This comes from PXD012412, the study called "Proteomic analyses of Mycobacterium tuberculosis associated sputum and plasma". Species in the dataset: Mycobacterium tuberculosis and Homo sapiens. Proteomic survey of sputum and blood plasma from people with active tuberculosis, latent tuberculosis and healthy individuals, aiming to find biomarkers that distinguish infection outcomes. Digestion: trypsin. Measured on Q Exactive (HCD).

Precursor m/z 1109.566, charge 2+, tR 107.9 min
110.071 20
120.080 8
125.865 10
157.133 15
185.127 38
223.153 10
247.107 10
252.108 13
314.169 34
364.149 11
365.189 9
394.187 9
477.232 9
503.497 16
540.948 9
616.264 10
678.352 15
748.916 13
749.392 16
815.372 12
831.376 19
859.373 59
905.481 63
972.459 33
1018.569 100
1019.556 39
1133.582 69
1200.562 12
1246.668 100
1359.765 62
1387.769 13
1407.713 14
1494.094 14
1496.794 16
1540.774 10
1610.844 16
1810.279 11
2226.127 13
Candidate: IAEYMNHLIDIGVAGFRLDA, 50%; else IAEYMNHLIDIGVAGFRIDA, 50%
Measured neutral mass: 2217.117 Da
Matched peaks (top candidate): 110.071: imm H | 120.080: imm F | 157.133: a2 | 185.127: b2 | 252.108: internal NH | 314.169: b3 | 364.149: internal AEY | 365.189: internal NHL | 477.232: b4 | 678.352: y6 | 748.916: y14^2 | 749.392: y7 | 831.376: a7 | 859.373: b7 | 905.481: y9 | 972.459: b8 | 1018.569: y10 | 1133.582: y11 | 1200.562: b10 | 1246.668: y12 | 1359.765: y13 | 1496.794: y14 | 1540.774: b14 | 1610.844: y15